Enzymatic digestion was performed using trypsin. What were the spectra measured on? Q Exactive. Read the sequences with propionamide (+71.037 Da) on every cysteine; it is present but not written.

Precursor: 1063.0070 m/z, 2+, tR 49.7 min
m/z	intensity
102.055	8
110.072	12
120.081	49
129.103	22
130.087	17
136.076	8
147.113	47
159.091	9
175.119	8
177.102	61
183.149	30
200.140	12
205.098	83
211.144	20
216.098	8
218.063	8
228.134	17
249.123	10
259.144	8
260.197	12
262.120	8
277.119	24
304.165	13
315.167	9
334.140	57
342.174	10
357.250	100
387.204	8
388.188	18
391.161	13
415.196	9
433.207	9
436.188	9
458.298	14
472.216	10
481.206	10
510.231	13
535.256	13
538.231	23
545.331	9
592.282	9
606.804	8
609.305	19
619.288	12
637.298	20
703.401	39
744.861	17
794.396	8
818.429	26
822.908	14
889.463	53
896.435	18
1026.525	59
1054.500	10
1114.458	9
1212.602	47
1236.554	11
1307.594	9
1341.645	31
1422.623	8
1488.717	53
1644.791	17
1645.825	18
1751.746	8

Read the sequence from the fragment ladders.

The precursor is at m/z 1063.0070, its charge is 2+, and its neutral mass is 2123.999 Da.

y fragments, read from the C-terminus, starting with one water and one proton (19.018):
y1 147.113: +128.095 = K
y2 260.197: +113.084 = L/I
y3 357.250: +97.053 = P
y4 458.298: +101.048 = T
y5 545.331: +87.033 = S
y7 703.401: +158.070 = tentatively A + S, or G + T, order unknown
y8 818.429: +115.028 = D
y9 889.463: +71.034 = A
y10 1026.525: +137.062 = H
y11 1212.602: +186.077 = W
y12 1341.645: +129.043 = E
y13 1488.717: +147.072 = F
y15 1644.791: +156.074 = tentatively G + V, order unknown
Remaining mass between the last y ion and MH+: 480.22 = a gap, not read here

The b ions, taken from the N-terminus, build up from a proton (1.007):
b2 205.098: +204.091 = tentatively F + G, order unknown
b3 334.140: +129.042 = E
b4 481.206: +147.066 = F
b5 538.231: +57.025 = G
b6 637.298: +99.067 = V
b? 1236.554: +599.256 = a gap, not read here
b? 1307.594: +71.040 = A
b? 1422.623: +115.029 = D

Result: [204.091]EFGVFEWHAD[158.070]STPLK, incomplete where a mass is shown. Leu and Ile weigh the same, so both are written L.

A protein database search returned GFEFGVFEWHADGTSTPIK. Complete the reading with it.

204.091 = GF (calculated 204.090)
158.070 = GT (calculated 158.069)
Total: 2123.995 Da calculated, 2123.999 Da from the precursor.

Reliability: almost certain
Fragment annotation: y1 (147.113), y2 (260.197), y3 (357.250), y4 (458.298), y5 (545.331), y7 (703.401), y8 (818.429), y9 (889.463), y10 (1026.525), y11 (1212.602), y11²⁺ (606.804), y12 (1341.645), y13 (1488.717), y13²⁺ (744.861), y14²⁺ (794.396), y15 (1644.791), y15²⁺ (822.908), y16²⁺ (896.435), b2 (205.098), b3 (334.140), b4 (481.206), b5 (538.231), b6 (637.298), b10 (1236.554), b11 (1307.594), b12 (1422.623), y1-H2O (129.103), y1-NH3 (130.087), b6-H2O (619.288), a2 (177.102), a6 (609.305), precursor-NH3²⁺ (1054.500), internal-PI-CO (183.149), internal-PI (211.144), internal-FE-CO (249.123), internal-FE (277.119), internal-FGV (304.165), internal-EFGV (433.207), Imm-E (102.055), Imm-H (110.072), Imm-F (120.081), Imm-W (159.091)